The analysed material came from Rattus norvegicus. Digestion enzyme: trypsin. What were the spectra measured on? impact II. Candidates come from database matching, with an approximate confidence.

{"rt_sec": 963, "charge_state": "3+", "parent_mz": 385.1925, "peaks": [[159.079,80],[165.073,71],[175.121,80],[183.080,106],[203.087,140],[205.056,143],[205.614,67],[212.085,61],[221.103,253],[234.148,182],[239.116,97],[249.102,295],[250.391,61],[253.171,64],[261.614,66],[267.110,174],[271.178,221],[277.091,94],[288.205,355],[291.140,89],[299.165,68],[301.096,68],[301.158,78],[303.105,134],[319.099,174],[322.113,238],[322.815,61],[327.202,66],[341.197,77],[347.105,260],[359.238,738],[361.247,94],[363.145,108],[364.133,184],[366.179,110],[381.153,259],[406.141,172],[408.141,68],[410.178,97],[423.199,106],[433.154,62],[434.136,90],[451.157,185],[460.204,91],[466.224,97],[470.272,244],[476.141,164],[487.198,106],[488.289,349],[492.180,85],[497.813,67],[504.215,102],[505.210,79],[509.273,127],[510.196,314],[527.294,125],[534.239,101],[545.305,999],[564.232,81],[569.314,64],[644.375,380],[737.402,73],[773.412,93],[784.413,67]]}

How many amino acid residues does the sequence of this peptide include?
10 amino acid residues.

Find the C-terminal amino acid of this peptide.
The residue is arginine (R).

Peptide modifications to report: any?
No modifications to list.

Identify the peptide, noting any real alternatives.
{"NEHEVGEAIR": 0.90}

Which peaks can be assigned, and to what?
175.121 -> y1; 239.116 -> int. EH-CO; 267.110 -> int. EH; 271.178 -> y2-NH3; 288.205 -> y2; 359.238 -> y3; 363.145 -> b3-H2O; 366.179 -> int. HEV; 381.153 -> b3; 423.199 -> int. HEVG; 470.272 -> y4-H2O; 488.289 -> y4; 492.180 -> b4-H2O; 510.196 -> b4; 527.294 -> y5-H2O; 545.305 -> y5; 644.375 -> y6; 773.412 -> y7

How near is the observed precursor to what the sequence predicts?
Expected m/z 385.1914; deviation +2.9 ppm.

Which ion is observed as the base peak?
That's y5 at m/z 545.305, in other words the last 5 residues (GEAIR), charge 1+.

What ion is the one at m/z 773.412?
You are looking at y7 at m/z 773.412, which corresponds to the last 7 residues (EVGEAIR), charge 1+.

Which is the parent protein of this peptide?
Aldo-keto reductase family 1 member D1 (Akr1d1, P31210), residues 59 to 68.